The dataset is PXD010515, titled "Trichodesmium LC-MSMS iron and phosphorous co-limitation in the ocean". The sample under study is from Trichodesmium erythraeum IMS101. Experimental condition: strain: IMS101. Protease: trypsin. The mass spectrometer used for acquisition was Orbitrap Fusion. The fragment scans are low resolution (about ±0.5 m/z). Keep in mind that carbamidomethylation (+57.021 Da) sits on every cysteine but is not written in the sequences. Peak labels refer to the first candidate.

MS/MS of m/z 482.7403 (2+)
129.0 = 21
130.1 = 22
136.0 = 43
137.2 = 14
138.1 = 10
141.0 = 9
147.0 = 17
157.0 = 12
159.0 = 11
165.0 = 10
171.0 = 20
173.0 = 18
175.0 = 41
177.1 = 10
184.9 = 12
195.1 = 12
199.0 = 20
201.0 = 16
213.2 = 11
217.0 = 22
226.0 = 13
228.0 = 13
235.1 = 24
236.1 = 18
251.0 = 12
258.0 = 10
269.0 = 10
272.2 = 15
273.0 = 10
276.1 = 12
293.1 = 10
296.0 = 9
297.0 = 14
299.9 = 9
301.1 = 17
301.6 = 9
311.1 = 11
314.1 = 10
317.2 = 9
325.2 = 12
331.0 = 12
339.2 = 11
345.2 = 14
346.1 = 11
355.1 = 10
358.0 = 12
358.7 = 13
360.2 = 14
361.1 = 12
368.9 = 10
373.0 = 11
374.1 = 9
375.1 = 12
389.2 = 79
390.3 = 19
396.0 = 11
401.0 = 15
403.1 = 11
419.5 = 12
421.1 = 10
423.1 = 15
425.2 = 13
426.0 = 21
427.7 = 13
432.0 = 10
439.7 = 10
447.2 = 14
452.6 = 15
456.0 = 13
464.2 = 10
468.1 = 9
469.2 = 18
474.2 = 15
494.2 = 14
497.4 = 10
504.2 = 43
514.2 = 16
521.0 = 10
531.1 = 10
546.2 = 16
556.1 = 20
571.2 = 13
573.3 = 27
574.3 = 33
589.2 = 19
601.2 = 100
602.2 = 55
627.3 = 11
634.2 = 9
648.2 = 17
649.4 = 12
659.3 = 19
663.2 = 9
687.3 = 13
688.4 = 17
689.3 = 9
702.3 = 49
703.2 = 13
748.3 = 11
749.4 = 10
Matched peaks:
175.0: y1
389.2: y3
504.2: y4
601.2: y5
748.3: y6
217.0: b2
157.0: y1-H2O
199.0: b2-H2O
390.3: y3 iso1
Sequence: ESFPDTIR [0.99]
Mods: none | Molecular formula: C42H65N11O15 | Precursor mass error: -0.1 ppm | Intensity explained: 21% | Backbone bonds with an ion: 5 of 7 | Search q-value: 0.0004 | Residues whose order the peaks leave open: E1-S2, T6-I7